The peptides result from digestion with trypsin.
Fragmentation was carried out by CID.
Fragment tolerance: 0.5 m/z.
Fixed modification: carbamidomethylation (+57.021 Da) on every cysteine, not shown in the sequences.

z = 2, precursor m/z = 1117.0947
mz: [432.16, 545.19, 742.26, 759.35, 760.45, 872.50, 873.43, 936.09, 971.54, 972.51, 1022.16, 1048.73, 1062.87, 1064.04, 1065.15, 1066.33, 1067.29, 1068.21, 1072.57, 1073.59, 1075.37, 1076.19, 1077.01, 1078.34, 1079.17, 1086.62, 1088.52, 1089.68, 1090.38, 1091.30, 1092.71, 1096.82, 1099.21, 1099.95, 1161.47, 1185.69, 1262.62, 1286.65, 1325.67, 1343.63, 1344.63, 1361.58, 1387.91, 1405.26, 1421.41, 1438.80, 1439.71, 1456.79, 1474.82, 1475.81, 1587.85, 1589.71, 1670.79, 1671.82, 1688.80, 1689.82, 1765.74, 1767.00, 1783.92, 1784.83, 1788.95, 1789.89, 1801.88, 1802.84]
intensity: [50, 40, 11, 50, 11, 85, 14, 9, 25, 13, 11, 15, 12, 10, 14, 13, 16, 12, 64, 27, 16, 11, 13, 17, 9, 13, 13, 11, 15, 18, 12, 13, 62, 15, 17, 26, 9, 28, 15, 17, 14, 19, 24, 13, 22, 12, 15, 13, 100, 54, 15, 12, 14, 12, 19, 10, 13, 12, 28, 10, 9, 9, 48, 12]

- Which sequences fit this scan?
  VDTESNISTTLTVLDVLPSTK (confidence 99%)

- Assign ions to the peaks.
  432.16 = y4, 545.19 = y5, 742.26 = b7-NH3, 759.35 = y7 or b7, 872.50 = y8, 873.43 = y8 isotope, 971.54 = y9, 972.51 = y9 isotope, 1072.57 = y10, 1073.59 = y10 isotope, 1161.47 = b11, 1185.69 = y11, 1262.62 = b12, 1286.65 = y12, 1343.63 = b13-H2O, 1361.58 = b13, 1456.79 = y14-H2O or b14-H2O, 1474.82 = y14, 1475.81 = y14 isotope, 1587.85 = y15, 1589.71 = b15, 1670.79 = b16-H2O, 1688.80 = b16, 1689.82 = b16 isotope, 1783.92 = b17-H2O, 1788.95 = y17, 1789.89 = y17 isotope, 1801.88 = b17, 1802.84 = b17 isotope